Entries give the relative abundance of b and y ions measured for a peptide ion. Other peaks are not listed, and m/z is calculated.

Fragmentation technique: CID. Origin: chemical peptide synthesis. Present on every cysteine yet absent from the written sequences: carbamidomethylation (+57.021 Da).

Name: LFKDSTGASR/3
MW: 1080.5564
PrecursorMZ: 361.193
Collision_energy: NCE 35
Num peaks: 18
175.119 3 y1
195.131 4 b3 2+
246.132 2 y5 2+
252.644 2 b4 2+
261.160 12 b2
262.151 8 y2
333.188 7 y3
346.684 18 b6 2+
375.195 1 b7 2+
389.255 1 b3
390.210 19 y4
411.209 82 y8 2+
454.230 2 b9 2+
484.743 100 y9 2+
491.257 3 y5
578.289 1 y6
692.361 1 b6
693.316 3 y7

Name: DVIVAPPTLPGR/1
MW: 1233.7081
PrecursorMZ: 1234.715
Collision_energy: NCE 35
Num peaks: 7
442.277 2 y4
737.430 19 y7
808.468 5 y8
906.529 3 b9
907.536 3 y9
1020.620 4 y10
1119.688 100 y11

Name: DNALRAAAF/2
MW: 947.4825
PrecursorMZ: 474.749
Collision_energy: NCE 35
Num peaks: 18
166.086 50 y1
230.077 19 b2
237.123 46 y2
301.114 17 b3
308.160 3 y3
356.690 3 b7 2+
360.214 3 y7 2+
379.198 11 y4
392.209 34 b8 2+
414.198 10 b4
417.235 2 y8 2+
535.299 25 y5
570.299 13 b5
641.337 7 b6
648.383 26 y6
712.374 65 b7
719.420 22 y7
783.411 100 b8

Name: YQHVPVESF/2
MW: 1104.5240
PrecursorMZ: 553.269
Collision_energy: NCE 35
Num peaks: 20
166.086 22 y1
253.118 66 y2
292.129 5 b2
313.158 2 b5 2+
362.692 4 b6 2+
382.161 12 y3
407.708 2 y7 2+
427.214 9 b7 2+
429.188 12 b3
470.730 97 b8 2+
471.738 27 y8 2+
481.229 4 y4
528.257 95 b4
578.282 70 y5
625.309 5 b5
677.350 5 y6
724.378 45 b6
814.409 6 y7
853.420 100 b7
940.452 33 b8

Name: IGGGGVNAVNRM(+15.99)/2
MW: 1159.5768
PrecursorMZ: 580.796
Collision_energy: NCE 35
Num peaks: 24
228.134 1 b3
285.156 3 b4
322.154 9 y2
342.177 3 b5
436.197 51 y3
438.721 1 y8 2+
441.246 19 b6
467.232 3 y9 2+
495.743 14 y10 2+
498.273 34 b11 2+
524.254 22 y11 2+
535.266 41 y4
555.289 10 b7
606.303 29 y5
626.326 7 b8
720.346 100 y6
725.394 14 b9
819.414 11 y7
839.437 4 b10
876.436 11 y8
933.457 4 y9
990.479 5 y10
995.538 9 b11
1047.500 6 y11

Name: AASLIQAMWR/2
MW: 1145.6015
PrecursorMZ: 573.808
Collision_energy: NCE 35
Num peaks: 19
175.119 7 y1
230.114 7 b3
343.198 14 b4
361.198 86 y2
402.713 7 y6 2+
456.282 47 b5
459.255 9 y7 2+
492.239 35 y3
502.771 35 y8 2+
538.289 14 y9 2+
563.276 56 y4
584.340 14 b6
655.377 21 b7
691.334 100 y5
786.418 63 b8
804.419 51 y6
917.503 9 y7
972.497 9 b9
1004.535 9 y8

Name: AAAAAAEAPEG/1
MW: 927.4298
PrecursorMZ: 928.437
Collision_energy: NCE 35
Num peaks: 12
302.135 2 y3
356.193 5 b5
427.230 6 b6
502.214 1 y5
556.273 36 b7
573.251 2 y6
627.310 100 b8
644.289 2 y7
715.326 1 y8
724.362 2 b9
786.363 1 y9
853.405 8 b10

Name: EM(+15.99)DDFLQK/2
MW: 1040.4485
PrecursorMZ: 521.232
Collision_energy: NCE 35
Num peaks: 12
147.113 3 y1
275.171 69 y2
277.085 4 b2
388.255 90 y3
456.710 6 y7 2+
507.139 1 b4
535.324 96 y4
650.351 31 y5
654.208 1 b5
765.378 100 y6
767.292 6 b6
895.350 6 b7

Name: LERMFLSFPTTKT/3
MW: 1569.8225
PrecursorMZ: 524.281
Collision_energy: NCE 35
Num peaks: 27
248.160 2 y2
265.641 2 b4 2+
274.158 47 y5 2+
339.176 6 b5 2+
347.692 16 y6 2+
349.208 2 y3
391.208 6 y7 2+
395.718 17 b6 2+
439.234 13 b7 2+
447.750 16 y8 2+
450.256 8 y4
512.768 61 b8 2+
530.276 4 b4
547.309 100 y5
561.294 4 b9 2+
611.818 3 b10 2+
662.342 7 b11 2+
664.855 3 y11 2+
677.344 7 b5
694.377 11 y6
726.389 41 b12 2+
729.376 1 y12 2+
781.409 15 y7
790.428 12 b6
877.460 12 b7
894.493 7 y8
1024.528 22 b8

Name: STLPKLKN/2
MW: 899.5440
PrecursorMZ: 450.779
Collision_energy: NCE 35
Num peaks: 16
133.061 5 y1
189.087 8 b2
261.156 2 y2
300.197 6 y5 2+
302.171 8 b3
320.705 2 b6 2+
356.739 30 y6 2+
374.240 4 y3
384.753 5 b7 2+
399.224 2 b4
407.263 6 y7 2+
527.319 1 b5
599.388 100 y5
640.403 5 b6
712.472 13 y6
768.498 21 b7

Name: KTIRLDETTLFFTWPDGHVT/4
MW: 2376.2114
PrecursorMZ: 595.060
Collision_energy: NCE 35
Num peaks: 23
313.151 27 y6 2+
406.190 9 y7 2+
413.214 2 y4
456.714 4 y8 2+
489.273 4 b12 3+
528.241 4 y5
530.248 4 y9 2+
617.333 1 b15 3+
625.294 100 y6
655.675 3 b16 3+
659.872 12 b11 2+
660.325 16 y11 2+
710.848 2 y12 2+
720.369 3 b18 3+
727.446 1 b6
733.406 40 b12 2+
750.379 2 y19 3+
753.392 7 b19 3+
761.372 4 y13 2+
783.930 47 b13 2+
811.373 8 y7
876.970 43 b14 2+
912.421 3 y8

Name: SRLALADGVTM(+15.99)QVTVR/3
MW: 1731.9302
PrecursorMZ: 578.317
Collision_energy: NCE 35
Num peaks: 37
175.119 10 y1
244.140 3 b2
274.187 21 y2
301.685 2 y5 2+
306.695 1 b6 2+
357.224 3 b3
364.208 1 b7 2+
375.235 81 y3
392.719 5 b8 2+
425.726 81 y7 2+
428.262 15 b4
442.253 31 b9 2+
474.303 22 y4
475.260 11 y8 2+
492.777 23 b10 2+
503.771 10 y9 2+
541.346 8 b5
561.285 13 y10 2+
566.295 100 b11 2+
596.803 10 y11 2+
602.362 23 y5
612.383 6 b6
630.324 29 b12 2+
653.345 3 y12 2+
679.858 82 b13 2+
688.864 3 y13 2+
727.410 11 b7
730.382 42 b14 2+
745.406 8 y14 2+
749.397 28 y6
779.917 46 b15 2+
784.431 16 b8
823.456 2 y15 2+
850.445 54 y7
883.500 34 b9
984.547 4 b10
1006.535 1 y9

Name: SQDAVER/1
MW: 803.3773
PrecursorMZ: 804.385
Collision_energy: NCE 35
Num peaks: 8
304.162 1 y2
331.125 5 b3
402.162 6 b4
403.230 2 y3
474.267 100 y4
501.230 4 b5
589.294 8 y5
630.273 2 b6